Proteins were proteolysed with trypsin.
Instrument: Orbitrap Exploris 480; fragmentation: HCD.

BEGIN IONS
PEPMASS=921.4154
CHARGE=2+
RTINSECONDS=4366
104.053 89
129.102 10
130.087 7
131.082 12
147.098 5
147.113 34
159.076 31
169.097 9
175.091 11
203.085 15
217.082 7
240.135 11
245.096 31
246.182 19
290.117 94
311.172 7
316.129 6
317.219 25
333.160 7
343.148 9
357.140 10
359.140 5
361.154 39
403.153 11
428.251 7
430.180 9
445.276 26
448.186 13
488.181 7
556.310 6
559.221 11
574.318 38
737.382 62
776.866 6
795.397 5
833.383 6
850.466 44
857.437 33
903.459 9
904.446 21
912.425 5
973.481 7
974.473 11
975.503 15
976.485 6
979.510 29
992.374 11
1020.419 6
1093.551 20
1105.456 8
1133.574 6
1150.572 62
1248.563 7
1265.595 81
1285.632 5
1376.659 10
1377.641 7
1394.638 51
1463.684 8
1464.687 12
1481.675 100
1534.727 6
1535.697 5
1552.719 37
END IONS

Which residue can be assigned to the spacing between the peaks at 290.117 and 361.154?
Taking the difference yields 71.037, in agreement with alanine (A), residue mass 71.037.

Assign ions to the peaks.
immonium M 104.053; y1-H2O 129.102; y1-NH3 130.087; a2 131.082; y1 147.113; b2 159.076; AM-CO internal 175.091; AM internal 203.085; SE internal 217.082; y2 246.182; b3 290.117; y3 317.219; a4 333.160; b4 361.154; y4-NH3 428.251; b5-H2O 430.180; y4 445.276; b5 448.186; y5-H2O 556.310; b6-H2O 559.221; y5 574.318; y6 737.382; y14^2 776.866; y7 850.466; y8 979.510; y9 1093.551; y10 1150.572; y11-NH3 1248.563; y11 1265.595; y12 1394.638; y13 1481.675; y14-NH3 1535.697; y14 1552.719

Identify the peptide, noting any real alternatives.
SAMASEDGNELYEQAVK (0.99)

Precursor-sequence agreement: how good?
The calculated m/z comes out at 921.4147, for an error of +0.7 ppm.